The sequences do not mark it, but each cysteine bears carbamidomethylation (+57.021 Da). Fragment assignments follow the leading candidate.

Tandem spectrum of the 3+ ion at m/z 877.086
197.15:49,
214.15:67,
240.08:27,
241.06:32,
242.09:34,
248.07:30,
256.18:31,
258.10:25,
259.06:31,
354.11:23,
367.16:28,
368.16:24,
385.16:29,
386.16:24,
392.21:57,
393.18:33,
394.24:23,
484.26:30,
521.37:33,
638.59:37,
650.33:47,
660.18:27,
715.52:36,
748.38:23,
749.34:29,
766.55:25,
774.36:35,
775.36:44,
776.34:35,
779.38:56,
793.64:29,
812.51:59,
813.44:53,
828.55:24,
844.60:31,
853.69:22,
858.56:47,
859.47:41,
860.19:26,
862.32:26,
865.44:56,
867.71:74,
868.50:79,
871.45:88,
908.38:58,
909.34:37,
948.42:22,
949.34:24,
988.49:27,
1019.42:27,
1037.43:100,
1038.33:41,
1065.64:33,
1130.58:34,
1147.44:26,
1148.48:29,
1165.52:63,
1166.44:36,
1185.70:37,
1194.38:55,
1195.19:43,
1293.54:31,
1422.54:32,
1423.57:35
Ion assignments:
214.15	a2
242.09	b2
354.11	b3-NH3
392.21	y3
521.37	y4
650.33	y5
660.18	b11-H2O++ or b11-NH3++
748.38	b6-NH3
779.38	y6
862.32	b7-NH3
908.38	y7
909.34	y7 13C
948.42	b8-H2O
949.34	b8-NH3
1019.42	y8-H2O
1037.43	y8
1038.33	y8 13C
1065.64	y17++
1147.44	y9-H2O
1148.48	y9-NH3
1165.52	y9
1166.44	y9 13C
1194.38	y19++
1293.54	y10
1422.54	y11
1423.57	y11 13C
Best candidate: QLEEEK[Label:13C(6)15N(2)]NSLQEQQEEEEEAR[Label:13C(6)15N(4)]K[Label:13C(6)15N(2)]
Posterior probability: 0.99
Modifications: a heavy SILAC label on K6, a heavy SILAC label on R20 and a heavy SILAC label on K21 | Formula: C87[13C]18H171N23[15N]8O46 | Calculated mass: 2628.2361 Da | Bond coverage: 11 of 20 | Protein's organism: Homo sapiens

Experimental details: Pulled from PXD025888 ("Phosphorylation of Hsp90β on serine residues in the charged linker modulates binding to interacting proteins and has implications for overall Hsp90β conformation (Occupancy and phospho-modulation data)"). The sample under study is from Homo sapiens. The experiment used Orbitrap Fusion as its mass spectrometer. Fragments were measured at unit resolution, so match them within 0.5 m/z.